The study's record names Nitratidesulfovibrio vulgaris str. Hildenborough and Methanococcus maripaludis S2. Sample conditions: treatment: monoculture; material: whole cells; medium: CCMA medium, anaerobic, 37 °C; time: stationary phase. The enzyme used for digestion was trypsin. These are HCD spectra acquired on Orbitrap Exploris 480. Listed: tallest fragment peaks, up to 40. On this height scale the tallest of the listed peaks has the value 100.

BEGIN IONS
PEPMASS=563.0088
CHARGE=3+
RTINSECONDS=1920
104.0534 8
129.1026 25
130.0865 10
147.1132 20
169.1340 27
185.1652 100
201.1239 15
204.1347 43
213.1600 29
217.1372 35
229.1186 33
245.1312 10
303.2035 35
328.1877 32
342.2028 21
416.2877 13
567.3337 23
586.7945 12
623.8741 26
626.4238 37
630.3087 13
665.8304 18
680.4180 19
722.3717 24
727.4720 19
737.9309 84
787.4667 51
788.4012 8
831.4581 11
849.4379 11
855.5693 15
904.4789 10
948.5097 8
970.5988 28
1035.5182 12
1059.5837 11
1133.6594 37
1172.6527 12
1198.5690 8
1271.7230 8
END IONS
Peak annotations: 129.1026 (y1-H2O), 130.0865 (y1-NH3), 147.1132 (y1), 185.1652 (a2), 201.1239 (int. DL-CO), 204.1347 (y2), 213.1600 (b2), 229.1186 (int. DL), 303.2035 (y3), 328.1877 (b3), 342.2028 (int. DLL), 416.2877 (y4), 567.3337 (y10 2+), 623.8741 (y11 2+), 626.4238 (y6), 680.4180 (y12 2+), 727.4720 (y7), 737.9309 (y13 2+), 787.4667 (y14 2+), 855.5693 (y8), 970.5988 (y9), 1133.6594 (y10), 1271.7230 (b11)
Candidate peptides:
1. IVDLLYDKTPIIVGK (confidence 0.99)
PTMs: none
Elemental formula: C80H135N17O22
Error: +4.6 ppm
Share of listed intensity explained: 75%
Backbone bonds with an ion: 13 of 14
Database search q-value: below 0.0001
Source protein: DNA primase DnaG (dnaG, Q6LXR3)
Protein positions: 401-415
Taxon: Methanococcus maripaludis
Precursor neutral mass: 1686.005 Da